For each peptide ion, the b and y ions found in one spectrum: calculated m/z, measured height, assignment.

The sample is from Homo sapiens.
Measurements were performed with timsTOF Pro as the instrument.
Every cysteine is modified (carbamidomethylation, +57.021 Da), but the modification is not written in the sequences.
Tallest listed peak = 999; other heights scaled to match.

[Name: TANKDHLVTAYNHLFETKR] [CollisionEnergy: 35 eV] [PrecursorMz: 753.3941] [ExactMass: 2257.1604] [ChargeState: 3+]
Ion m/z, INTENSITY, ion
690.357, 999, y11++
680.373, 827, y5
739.891, 757, y12++
1043.545, 717, y17++
1042.532, 686, b18++
465.761, 676, y7++
864.963, 656, y14++
922.476, 656, y15++
986.524, 626, y16++
789.905, 535, b14++
793.457, 535, y6
796.433, 525, y13++
664.833, 515, b12++
667.316, 504, b6
733.363, 504, b13++
1328.659, 444, b12
526.280, 434, b10++
780.400, 434, b7
1214.616, 434, b11
1051.553, 373, b10
522.783, 272, y8++
530.257, 272, b5
1044.558, 252, y8
533.304, 212, y4
930.516, 101, y7
END

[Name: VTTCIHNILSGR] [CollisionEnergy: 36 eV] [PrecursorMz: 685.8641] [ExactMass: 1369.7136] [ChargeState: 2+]
Ion m/z, INTENSITY, ion
796.442, 999, y7
909.526, 887, y8
575.286, 737, b5
939.472, 712, b8
545.341, 687, y5
659.383, 662, y6
712.345, 462, b6
462.202, 387, b4
432.257, 312, y4
1069.557, 300, y9
319.172, 137, y3
END

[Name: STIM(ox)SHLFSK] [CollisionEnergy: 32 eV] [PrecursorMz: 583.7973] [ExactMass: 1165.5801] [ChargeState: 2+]
Ion m/z, INTENSITY, ion
718.388, 999, y6
865.424, 875, y7
234.145, 840, y2
381.213, 628, y3
786.381, 566, b7
494.297, 530, y4
302.171, 521, b3
933.450, 504, b8
673.297, 407, b6
631.356, 380, y5
978.508, 195, y8
END